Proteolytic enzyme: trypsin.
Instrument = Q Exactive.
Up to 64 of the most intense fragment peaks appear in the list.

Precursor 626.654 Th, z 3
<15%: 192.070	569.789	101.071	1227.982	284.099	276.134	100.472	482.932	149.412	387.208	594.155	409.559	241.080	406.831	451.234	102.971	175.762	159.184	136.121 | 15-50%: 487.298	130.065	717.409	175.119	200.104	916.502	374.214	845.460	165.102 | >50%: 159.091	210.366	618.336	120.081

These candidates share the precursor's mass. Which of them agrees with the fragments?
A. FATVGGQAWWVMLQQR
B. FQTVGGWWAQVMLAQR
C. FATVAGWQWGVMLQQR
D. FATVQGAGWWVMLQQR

Answer: B

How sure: 99%
Marked peaks: immonium Q at 101.071; immonium F at 120.081; immonium W at 159.091; y(1) at 175.119; internal AQ at 200.104; b(2) at 276.134; y(3) at 374.214; y(4) at 487.298; y(5) at 618.336; y(6) at 717.409; y(7) at 845.460; y(8) at 916.502